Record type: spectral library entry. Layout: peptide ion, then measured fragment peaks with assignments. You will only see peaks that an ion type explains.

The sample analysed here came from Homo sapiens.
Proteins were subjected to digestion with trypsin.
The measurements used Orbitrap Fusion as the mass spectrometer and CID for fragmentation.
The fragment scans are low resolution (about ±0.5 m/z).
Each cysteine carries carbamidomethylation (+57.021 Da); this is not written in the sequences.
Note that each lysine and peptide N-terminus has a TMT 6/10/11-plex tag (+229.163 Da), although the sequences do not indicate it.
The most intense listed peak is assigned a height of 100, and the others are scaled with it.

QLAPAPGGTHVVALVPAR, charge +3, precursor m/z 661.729
<pre>
343.41  11 [y3]
442.44  11 [y4]
481.76  15 [y9++ or y15+++]
542.45  19 [b3]
555.53  14 [y5]
580.74  100 [b10++]
626.55  41 [y6]
627.58  10 [y6 iso1]
637.77  47 [y13++]
679.70  44 [b12++]
710.47  35 [b5]
711.55  11 [b5 iso1]
715.26  48 [b13++]
721.81  14 [y15++]
725.47  90 [y7]
757.40  13 [y16++]
771.85  32 [b14++]
807.62  10 [b6 or y8-NH3]
821.30  19 [b15++]
824.43  37 [y8]
825.61  21 [y8 iso1]
</pre>
Confidence: almost certain, 99%

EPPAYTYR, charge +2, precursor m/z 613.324
<pre>
331.30  21 [a1]
359.25  44 [b1]
360.21  3 [b1 iso1]
434.41  7 [y7++]
456.32  3 [b2]
585.35  3 [y4-NH3]
604.47  16 [parent-H2O++]
607.33  3 [b4-NH3]
624.34  7 [b4]
770.31  6 [y6]
787.38  9 [b5]
867.44  100 [y7]
888.45  10 [b6]
</pre>
Confidence: almost certain, 99%